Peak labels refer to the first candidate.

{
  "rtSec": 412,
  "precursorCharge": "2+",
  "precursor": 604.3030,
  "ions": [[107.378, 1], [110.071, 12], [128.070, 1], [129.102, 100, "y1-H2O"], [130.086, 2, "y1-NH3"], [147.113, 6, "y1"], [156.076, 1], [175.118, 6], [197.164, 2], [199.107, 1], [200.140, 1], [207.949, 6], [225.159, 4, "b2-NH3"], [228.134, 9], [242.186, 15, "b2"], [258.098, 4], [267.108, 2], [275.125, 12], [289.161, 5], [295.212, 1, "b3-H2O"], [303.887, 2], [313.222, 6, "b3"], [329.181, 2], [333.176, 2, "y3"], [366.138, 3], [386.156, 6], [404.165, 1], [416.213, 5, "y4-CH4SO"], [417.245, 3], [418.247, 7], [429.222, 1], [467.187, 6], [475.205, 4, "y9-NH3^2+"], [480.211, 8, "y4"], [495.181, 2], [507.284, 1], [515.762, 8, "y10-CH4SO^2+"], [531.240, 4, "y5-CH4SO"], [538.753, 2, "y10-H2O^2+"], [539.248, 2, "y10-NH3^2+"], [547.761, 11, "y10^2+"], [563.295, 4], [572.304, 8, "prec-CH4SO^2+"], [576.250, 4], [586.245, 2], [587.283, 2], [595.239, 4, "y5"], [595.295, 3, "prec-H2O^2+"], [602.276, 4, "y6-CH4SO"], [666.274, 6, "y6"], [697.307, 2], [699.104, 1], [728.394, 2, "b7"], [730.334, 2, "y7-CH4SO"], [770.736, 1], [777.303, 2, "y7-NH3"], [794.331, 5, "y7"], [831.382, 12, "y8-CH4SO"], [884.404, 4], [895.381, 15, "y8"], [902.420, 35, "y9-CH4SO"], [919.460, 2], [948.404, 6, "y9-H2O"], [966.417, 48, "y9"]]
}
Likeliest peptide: LKATQADM(ox)GEK
ID confidence: secure
Modifications: oxidation on M8
Elemental formula: C49H86N14O19S
Precursor error: +0.0 ppm
Share of listed intensity explained: 74%
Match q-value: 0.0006
Protein: FYVE and coiled-coil domain-containing protein 1 (FYCO1, Q9BQS8)
Organism: Homo sapiens
Order not fixed by the main ion series: G9-E10

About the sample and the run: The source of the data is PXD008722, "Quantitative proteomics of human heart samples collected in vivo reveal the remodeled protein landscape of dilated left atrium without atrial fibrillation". The sample originates from Homo sapiens. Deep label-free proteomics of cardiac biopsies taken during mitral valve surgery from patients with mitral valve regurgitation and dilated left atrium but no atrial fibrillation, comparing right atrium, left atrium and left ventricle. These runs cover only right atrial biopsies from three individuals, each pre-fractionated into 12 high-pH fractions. The proteins had been digested by trypsin. How were the spectra acquired? On Q Exactive, using HCD.